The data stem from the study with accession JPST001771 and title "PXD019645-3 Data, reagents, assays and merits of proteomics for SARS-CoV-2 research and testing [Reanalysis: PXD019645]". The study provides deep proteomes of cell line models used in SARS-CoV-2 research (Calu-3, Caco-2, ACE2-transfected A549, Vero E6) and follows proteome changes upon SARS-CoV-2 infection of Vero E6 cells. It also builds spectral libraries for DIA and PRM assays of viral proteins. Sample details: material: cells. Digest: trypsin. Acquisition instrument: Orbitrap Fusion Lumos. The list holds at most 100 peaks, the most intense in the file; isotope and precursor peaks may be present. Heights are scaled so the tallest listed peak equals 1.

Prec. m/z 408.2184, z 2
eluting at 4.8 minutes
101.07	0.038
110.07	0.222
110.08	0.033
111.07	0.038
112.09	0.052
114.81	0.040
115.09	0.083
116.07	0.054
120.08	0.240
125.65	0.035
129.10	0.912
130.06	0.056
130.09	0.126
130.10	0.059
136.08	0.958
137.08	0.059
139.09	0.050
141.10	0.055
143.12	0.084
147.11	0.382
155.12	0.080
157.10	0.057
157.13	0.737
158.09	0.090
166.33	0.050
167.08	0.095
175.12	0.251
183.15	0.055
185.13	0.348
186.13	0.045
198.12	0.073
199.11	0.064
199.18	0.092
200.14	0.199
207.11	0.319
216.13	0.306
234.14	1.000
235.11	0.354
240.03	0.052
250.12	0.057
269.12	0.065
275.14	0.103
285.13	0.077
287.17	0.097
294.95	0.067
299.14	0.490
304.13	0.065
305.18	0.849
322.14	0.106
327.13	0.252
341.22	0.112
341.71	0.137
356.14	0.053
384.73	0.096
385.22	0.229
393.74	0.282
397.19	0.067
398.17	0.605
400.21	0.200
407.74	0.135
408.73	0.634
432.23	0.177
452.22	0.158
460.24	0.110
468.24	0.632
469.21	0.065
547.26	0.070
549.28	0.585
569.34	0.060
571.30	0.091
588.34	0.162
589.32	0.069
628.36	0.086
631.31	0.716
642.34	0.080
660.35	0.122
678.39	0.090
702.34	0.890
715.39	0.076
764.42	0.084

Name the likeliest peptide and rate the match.
#1 IAYYASK	99%

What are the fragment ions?
147.11 y1, 234.14 y2, 305.18 y3, 468.24 y4, 631.31 y5, 702.34 y6, 185.13 b2, 129.10 y1-18, 130.09 y1-17, 216.13 y2-18, 287.17 y3-18, 157.13 a2, 207.11 int. AY-28, 235.11 int. AY, 299.14 int. YY-28, 304.13 int. YAS-18, 322.14 int. YAS, 327.13 int. YY, 398.17 int. AYY, 469.21 int. AYYA, 136.08 imm Y, 130.10 y1-18+i, 137.08 imm Y+i

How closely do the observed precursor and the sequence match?
The error is -0.3 ppm, given a calculated m/z of 408.2185.

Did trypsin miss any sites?
The peptide contains none.

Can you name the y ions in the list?
y1, y2, y3, y4, y5 and y6.